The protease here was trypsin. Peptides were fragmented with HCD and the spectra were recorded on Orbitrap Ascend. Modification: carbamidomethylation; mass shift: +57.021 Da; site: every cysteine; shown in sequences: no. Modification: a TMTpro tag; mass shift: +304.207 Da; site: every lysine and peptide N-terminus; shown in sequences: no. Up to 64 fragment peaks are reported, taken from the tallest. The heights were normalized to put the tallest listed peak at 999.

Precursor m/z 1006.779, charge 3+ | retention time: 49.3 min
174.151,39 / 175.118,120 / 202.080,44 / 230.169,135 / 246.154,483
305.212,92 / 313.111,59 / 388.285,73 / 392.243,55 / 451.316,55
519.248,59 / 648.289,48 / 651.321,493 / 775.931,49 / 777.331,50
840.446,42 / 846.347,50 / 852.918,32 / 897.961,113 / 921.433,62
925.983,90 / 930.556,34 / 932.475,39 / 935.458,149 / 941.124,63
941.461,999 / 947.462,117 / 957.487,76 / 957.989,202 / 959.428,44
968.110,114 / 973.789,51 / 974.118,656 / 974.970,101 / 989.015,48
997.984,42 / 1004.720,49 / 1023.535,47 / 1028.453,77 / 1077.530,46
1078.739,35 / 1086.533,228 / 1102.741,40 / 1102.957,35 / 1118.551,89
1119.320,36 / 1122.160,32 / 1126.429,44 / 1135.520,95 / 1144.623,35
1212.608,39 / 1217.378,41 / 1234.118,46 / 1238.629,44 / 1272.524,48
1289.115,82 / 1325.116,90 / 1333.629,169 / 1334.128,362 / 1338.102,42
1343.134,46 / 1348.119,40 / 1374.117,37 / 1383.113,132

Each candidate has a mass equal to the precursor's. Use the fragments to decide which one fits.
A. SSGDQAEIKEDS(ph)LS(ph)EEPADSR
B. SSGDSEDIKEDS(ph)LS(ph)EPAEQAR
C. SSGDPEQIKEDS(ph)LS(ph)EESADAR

It's C: SSGDPEQIKEDS(ph)LS(ph)EESADAR. In terms of matched b and y ions, the counts are 3 for A, 4 for B and 11 for C.

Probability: 99%
Peaks accounted for: 175.118: y1 | 246.154: y2 | 305.212: intact tag | 392.243: b1 | 519.248: y5 | 648.289: y6 | 651.321: b4 | 775.931: b9^2 | 777.331: y7 | 840.446: b10^2 | 846.347: y8-98 | 897.961: b11^2 | 932.475: b12-98^2 | 959.428: y9-98 | 974.118: precursor-98^3 | 989.015: b13-98^2 | 1118.551: b8 | 1126.429: y10-98 | 1135.520: y17-98^2 | 1338.102: b19-98^2